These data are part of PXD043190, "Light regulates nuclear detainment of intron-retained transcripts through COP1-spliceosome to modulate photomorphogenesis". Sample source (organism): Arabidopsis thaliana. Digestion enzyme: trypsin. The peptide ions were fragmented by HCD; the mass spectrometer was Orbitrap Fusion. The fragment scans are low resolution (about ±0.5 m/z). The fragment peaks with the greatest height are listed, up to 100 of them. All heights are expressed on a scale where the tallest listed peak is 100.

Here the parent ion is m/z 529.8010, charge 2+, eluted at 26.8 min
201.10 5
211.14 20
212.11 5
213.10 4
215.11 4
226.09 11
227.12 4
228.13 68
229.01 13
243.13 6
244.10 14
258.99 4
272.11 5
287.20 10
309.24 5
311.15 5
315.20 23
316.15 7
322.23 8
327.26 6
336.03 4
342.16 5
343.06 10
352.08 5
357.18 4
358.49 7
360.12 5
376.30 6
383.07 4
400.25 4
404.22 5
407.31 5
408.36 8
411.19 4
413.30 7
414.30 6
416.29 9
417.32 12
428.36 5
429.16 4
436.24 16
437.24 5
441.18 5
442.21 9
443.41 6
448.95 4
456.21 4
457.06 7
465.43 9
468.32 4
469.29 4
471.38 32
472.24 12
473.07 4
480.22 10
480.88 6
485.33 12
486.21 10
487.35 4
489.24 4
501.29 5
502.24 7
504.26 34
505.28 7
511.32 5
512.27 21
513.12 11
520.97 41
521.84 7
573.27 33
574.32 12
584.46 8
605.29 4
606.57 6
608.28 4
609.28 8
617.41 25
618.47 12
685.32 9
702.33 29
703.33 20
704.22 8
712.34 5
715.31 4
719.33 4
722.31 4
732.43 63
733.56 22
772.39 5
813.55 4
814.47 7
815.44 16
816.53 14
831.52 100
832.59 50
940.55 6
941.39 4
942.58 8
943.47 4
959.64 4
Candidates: {"VQVDISGGRK": 0.99}
Mods: none
Molecular formula: C44H79N15O15
Matched intensity: 47%
Bond coverage: 6 of 9
Source protein: Small ribosomal subunit protein eS7z (RPS7A, Q9C514)
Species: Arabidopsis thaliana
Neutral mass: 1057.587 Da
Order not fixed by the main ion series: G7-K10
Annotation:
831.52	y8
228.13	b2
732.43	y7
832.59	y8 13C
520.97	precursor-H2O^2
504.26	y5
471.38	y9-H2O^2
617.41	y6
733.56	y7 13C
211.14	b2-NH3
417.32	y4
618.47	y6 13C
480.22	y9^2
442.21	b4
416.29	y8^2
814.47	y8-NH3
505.28	y5 13C
327.26	b3
813.55	y8-H2O
959.64	y9
400.25	y4-NH3